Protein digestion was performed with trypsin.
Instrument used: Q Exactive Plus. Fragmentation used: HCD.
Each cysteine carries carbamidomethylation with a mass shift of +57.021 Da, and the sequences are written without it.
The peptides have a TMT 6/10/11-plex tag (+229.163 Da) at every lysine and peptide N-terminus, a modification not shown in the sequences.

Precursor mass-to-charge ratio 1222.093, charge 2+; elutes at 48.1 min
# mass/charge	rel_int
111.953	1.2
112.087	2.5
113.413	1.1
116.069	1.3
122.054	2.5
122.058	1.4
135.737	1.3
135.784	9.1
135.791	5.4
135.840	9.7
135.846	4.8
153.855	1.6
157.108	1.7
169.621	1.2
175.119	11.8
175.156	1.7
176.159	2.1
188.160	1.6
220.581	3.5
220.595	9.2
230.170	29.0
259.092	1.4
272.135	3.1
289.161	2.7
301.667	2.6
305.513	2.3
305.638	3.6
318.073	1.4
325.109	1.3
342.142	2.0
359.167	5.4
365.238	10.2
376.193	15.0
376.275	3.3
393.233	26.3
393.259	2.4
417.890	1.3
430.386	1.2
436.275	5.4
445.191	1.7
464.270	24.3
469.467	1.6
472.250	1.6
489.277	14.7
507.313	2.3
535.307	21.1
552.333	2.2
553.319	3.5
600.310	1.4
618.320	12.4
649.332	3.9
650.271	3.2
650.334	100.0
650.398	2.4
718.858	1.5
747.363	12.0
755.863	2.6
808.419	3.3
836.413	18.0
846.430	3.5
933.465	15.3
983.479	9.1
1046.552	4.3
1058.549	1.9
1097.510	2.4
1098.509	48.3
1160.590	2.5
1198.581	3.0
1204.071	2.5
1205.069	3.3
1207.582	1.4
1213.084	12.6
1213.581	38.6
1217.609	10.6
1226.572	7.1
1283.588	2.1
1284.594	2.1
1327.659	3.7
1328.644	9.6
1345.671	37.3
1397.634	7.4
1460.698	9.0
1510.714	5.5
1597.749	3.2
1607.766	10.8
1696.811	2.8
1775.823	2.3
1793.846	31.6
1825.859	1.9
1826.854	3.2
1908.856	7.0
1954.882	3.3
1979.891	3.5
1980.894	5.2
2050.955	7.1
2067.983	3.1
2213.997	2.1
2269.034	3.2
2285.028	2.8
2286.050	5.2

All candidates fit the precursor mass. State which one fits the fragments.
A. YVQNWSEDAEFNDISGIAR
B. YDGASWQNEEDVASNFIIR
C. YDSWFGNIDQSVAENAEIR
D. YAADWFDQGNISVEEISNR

D, that is, YAADWFDQGNISVEEISNR. b and y ions matched: 4 for A, 4 for B, 4 for C and 33 for D.

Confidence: high, 99%
Explained peaks: 175.119 y1+ | 289.161 y2+ | 376.193 y3+ | 489.277 y4+ | 618.320 y5+ | 747.363 y6+ | 846.430 y7+ | 933.465 y8+ | 1046.552 y9+ | 1160.590 y10+ | 1217.609 y11+ | 1345.671 y12+ | 1460.698 y13+ | 1607.766 y14+ | 1793.846 y15+ | 1908.856 y16+ | 1979.891 y17+ | 2050.955 y18+ | 393.233 b1+ | 464.270 b2+ | 535.307 b3+ | 650.334 b4+ | 836.413 b5+ | 983.479 b6+ | 1098.509 b7+ | 1226.572 b8+ | 1283.588 b9+ | 1397.634 b10+ | 1510.714 b11+ | 1597.749 b12+ | 1696.811 b13+ | 1825.859 b14+ | 2067.983 b16+ | 157.108 y1-H2O+ | 272.135 y2-NH3+ | 359.167 y3-NH3+ | 472.250 y4-NH3+ | 600.310 y5-H2O+ | 1327.659 y12-H2O+ | 1328.644 y12-NH3+ | 1775.823 y15-H2O+ | 365.238 a1+ | 436.275 a2+ | 507.313 a3+ | 808.419 a5+ | 1213.084 parent-H2O++ | 1213.581 parent-NH3++ | 259.092 int(EE) | 445.191 int(SVEE) | 112.087 immonium R-NH3 | 230.170 cleaved tag | 1284.594 b9+ iso1 | 1826.854 b14+ iso1 | 1980.894 y17+ iso1